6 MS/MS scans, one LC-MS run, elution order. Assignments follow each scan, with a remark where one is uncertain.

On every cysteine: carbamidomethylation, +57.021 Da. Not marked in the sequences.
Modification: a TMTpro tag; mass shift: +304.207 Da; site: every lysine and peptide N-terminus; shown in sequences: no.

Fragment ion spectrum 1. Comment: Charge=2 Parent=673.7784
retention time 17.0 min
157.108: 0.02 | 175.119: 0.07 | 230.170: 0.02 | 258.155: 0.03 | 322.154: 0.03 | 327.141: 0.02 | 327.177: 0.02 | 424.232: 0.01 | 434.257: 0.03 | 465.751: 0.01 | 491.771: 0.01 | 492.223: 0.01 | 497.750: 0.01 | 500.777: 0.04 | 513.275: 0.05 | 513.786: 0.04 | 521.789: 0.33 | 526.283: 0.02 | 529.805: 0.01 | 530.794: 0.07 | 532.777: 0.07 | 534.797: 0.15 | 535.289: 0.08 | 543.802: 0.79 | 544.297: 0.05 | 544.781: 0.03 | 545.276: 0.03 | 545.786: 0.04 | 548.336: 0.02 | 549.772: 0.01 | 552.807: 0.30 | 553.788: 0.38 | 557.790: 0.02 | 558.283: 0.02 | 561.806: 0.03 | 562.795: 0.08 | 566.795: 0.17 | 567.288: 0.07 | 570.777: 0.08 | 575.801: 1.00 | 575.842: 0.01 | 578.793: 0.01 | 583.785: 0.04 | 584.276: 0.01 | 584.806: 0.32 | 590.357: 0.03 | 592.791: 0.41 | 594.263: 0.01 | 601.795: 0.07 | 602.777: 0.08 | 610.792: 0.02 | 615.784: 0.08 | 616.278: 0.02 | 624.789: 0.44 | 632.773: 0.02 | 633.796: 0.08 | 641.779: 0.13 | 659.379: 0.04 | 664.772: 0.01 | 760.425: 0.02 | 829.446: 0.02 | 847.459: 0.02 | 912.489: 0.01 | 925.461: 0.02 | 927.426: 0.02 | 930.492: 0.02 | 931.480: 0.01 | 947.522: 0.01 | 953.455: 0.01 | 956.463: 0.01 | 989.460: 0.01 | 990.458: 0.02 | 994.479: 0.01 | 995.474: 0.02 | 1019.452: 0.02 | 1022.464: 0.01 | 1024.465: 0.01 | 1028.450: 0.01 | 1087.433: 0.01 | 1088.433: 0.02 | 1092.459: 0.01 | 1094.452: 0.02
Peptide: ERS(+79.97)TS(+79.97)M(+15.99)R (85%)
Calculated mass: 1345.5423 Da; Mass error: -0.1 ppm; Protein: Splicing regulatory glutamine/lysine-rich protein 1 (SREK1, Q8WXA9); Precursor neutral mass: 1345.542 Da
Explained peaks: 175.119 [y1], 322.154 [y2], 434.257 [b1], 590.357 [b2], 157.108 [y1-H2O], 258.155 [y2-CH4SO], 492.223 [y4-H3PO4], 659.379 [b3-H3PO4], 760.425 [b4-H3PO4], 927.426 [b5-H3PO4], 624.789 [parent-H3PO4++], 641.779 [parent-CH4SO++], 664.772 [parent-H2O++]

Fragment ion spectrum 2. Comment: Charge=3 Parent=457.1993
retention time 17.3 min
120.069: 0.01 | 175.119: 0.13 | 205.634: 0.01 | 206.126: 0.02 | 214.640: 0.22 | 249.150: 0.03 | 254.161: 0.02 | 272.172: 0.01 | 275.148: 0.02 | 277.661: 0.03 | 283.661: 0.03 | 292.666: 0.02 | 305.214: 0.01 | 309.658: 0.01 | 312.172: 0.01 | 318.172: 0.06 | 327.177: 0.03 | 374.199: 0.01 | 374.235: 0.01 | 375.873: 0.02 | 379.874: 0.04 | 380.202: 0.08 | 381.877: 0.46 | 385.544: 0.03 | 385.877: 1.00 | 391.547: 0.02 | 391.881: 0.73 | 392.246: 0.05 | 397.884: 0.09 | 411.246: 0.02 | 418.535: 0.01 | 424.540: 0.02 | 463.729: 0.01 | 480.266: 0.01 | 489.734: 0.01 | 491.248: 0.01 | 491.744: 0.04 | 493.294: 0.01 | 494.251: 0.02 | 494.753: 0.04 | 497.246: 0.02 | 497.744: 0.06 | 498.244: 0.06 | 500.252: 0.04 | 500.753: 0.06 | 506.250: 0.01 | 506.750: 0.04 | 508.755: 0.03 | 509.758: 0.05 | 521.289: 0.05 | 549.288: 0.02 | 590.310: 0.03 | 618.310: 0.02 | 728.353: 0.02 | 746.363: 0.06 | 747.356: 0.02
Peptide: SES(+79.97)SS(+79.97)PRR (90%); SESS(+79.97)S(+79.97)PRR (5%)
Too few site-determining ions to place the modification firmly.
Calculated mass: 1368.5761 Da; Mass error: +0.0 ppm; Protein: Serine/arginine repetitive matrix protein 2 (SRRM2, Q9UQ35); Precursor neutral mass: 1368.576 Da
Explained peaks (first sequence): 175.119 [y1], 214.640 [y3++], 392.246 [b1], 521.289 [b2], 411.246 [y3-NH3], 206.126 [y3-NH3++], 249.150 [y4-H3PO4++], 292.666 [y5-H3PO4++], 590.310 [b3-H3PO4], 493.294 [a2], 424.540 [parent-H3PO4+++], 305.214 [tag ion]

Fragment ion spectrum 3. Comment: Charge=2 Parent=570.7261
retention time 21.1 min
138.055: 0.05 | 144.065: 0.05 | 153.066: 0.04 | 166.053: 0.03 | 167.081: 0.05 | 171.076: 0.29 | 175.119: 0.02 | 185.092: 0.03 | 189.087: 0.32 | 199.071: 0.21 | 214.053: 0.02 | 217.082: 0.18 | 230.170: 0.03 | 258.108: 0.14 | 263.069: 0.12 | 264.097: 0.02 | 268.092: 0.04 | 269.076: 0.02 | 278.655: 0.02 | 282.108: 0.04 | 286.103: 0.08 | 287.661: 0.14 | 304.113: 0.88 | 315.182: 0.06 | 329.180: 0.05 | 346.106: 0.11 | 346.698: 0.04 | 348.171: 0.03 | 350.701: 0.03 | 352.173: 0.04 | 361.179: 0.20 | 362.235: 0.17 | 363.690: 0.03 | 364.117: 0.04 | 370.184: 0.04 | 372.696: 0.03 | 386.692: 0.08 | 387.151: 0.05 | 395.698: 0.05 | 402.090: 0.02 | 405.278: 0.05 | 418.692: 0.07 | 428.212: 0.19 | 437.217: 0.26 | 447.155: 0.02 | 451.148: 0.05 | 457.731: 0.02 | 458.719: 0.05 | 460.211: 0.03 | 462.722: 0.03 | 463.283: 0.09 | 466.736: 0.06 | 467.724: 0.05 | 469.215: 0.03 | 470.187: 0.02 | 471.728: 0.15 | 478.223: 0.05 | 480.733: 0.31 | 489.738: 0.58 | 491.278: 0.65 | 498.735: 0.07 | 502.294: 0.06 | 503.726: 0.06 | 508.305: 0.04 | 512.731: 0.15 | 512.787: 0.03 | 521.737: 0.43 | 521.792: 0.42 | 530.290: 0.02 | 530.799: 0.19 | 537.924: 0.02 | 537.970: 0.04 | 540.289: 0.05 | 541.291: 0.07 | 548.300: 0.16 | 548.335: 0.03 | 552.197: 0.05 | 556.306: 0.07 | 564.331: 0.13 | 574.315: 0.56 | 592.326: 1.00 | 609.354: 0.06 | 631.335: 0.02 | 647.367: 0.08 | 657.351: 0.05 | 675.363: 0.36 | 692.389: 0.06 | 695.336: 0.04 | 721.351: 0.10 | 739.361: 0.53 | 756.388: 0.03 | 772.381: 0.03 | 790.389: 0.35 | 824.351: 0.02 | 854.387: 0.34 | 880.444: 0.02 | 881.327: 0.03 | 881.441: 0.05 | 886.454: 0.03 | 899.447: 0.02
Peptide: GETM(+15.99)DT(+79.97)S (80%); GETM(+15.99)DTS(+79.97) (20%)
Too few site-determining ions to place the modification firmly.
Protein: RuvB-like 2 (RUVBL2, Q9Y230); Precursor neutral mass: 1139.438 Da
Explained peaks (first sequence): 402.090 [y3], 362.235 [b1], 491.278 [b2], 592.326 [b3], 739.361 [b4], 854.387 [b5], 189.087 [y2-H3PO4], 304.113 [y3-H3PO4], 451.148 [y4-H3PO4], 552.197 [y5-H3PO4], 574.315 [b3-H2O], 675.363 [b4-CH4SO], 721.351 [b4-H2O], 790.389 [b5-CH4SO], 463.283 [a2], 564.331 [a3], 521.737 [parent-H3PO4++], 263.069 [M(+15.99)D internal], 346.106 [TM(+15.99)D-H2O internal], 364.117 [TM(+15.99)D internal]

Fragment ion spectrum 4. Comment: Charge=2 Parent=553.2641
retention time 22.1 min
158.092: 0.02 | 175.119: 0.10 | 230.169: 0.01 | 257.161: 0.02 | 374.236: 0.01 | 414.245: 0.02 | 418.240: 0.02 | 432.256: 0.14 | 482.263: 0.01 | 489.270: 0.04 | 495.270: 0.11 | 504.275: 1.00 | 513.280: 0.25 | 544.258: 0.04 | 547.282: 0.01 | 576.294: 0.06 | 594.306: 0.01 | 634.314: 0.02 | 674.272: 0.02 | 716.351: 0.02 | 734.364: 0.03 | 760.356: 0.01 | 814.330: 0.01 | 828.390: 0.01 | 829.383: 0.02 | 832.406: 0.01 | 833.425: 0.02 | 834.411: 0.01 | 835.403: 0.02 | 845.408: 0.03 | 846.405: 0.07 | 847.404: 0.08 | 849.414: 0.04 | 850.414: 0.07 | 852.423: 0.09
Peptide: S(+79.97)SDGTVR (95%)
Calculated mass: 1104.5137 Da; Mass error: -0.1 ppm; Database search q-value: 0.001; Protein: Magnesium-dependent phosphatase 1 (MDP1, Q86V88); Precursor neutral mass: 1104.514 Da
Explained peaks: 175.119 [y1], 432.256 [y4], 547.282 [y5], 634.314 [y6], 674.272 [b3], 158.092 [y1-NH3], 257.161 [y2-NH3], 414.245 [y4-H2O], 576.294 [b3-H3PO4], 734.364 [b5-H3PO4], 814.330 [b5-H2O], 833.425 [b6-H3PO4], 504.275 [parent-H3PO4++], 544.258 [parent-H2O++]

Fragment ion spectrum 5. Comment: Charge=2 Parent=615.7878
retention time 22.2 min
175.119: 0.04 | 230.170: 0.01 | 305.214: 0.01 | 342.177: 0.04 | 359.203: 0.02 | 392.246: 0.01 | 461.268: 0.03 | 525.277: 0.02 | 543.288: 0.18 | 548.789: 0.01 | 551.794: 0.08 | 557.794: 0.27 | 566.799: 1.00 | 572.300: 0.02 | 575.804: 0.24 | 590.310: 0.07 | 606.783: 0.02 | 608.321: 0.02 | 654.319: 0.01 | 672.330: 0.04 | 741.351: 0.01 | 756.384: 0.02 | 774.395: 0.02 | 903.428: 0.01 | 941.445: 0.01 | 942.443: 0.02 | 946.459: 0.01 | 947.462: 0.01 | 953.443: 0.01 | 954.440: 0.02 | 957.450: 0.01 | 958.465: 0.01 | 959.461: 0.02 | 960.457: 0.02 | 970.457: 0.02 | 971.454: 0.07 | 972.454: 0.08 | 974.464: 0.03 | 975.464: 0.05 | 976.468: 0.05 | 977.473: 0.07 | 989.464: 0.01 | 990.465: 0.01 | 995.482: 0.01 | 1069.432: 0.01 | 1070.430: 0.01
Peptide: SS(+79.97)EPSPSR (95%)
Calculated mass: 1229.5614 Da; Mass error: -0.3 ppm; Protein: Voltage-dependent calcium channel gamma-8 subunit (CACNG8, Q8WXS5); Precursor neutral mass: 1229.561 Da
Explained peaks: 175.119 [y1], 359.203 [y3], 543.288 [y5], 672.330 [y6], 392.246 [b1], 342.177 [y3-NH3], 525.277 [y5-H2O], 654.319 [y6-H2O], 741.351 [y7-H3PO4], 461.268 [b2-H3PO4], 590.310 [b3-H3PO4], 774.395 [b5-H3PO4], 566.799 [parent-H3PO4++], 606.783 [parent-H2O++], 305.214 [tag ion]

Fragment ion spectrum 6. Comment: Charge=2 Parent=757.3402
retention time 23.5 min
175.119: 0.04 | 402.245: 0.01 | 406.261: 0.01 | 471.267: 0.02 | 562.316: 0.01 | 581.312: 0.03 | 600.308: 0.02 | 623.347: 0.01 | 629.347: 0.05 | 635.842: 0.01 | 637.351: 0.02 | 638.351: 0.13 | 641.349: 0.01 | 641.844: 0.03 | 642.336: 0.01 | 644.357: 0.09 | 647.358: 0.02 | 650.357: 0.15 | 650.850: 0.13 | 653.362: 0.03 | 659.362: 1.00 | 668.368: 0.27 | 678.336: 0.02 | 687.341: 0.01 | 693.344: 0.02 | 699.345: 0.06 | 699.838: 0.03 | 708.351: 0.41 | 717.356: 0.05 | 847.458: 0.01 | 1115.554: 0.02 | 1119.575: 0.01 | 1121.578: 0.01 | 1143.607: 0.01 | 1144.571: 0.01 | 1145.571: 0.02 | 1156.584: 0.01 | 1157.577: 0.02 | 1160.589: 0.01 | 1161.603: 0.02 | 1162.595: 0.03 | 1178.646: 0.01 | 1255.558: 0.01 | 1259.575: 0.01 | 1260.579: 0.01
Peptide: TS(+79.97)SRES(+79.97)LNR (55%); TSS(+79.97)RES(+79.97)LNR (40%)
Too few site-determining ions to place the modification firmly.
Protein: Golgin subfamily A member 4 (GOLGA4, Q13439); Precursor neutral mass: 1512.666 Da
Explained peaks (first sequence): 175.119 [y1], 402.245 [y3], 406.261 [b1], 471.267 [y4-H3PO4], 600.308 [y5-H3PO4], 562.316 [b3-H3PO4], 847.458 [b5-H3PO4], 708.351 [parent-H3PO4++]

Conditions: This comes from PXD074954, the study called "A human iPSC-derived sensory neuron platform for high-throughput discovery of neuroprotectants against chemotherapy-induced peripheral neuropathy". Organism(s): Homo sapiens. SDS lysis, reduction/alkylation, methanol/chloroform precipitation, Lys-C/trypsin digestion, Fe-NTA phosphopeptide enrichment, TMTpro 18plex labelling, high-pH reversed-phase fractionation into 24 fractions, LC-MS/MS on Orbitrap Ascend. Conditions of this sample: run type: fraction series; extract: Fe-NTA phosphopeptide enrichment; fraction: 17. For digestion, trypsin was used. The peptide ions were fragmented by HCD; the mass spectrometer was Orbitrap Ascend.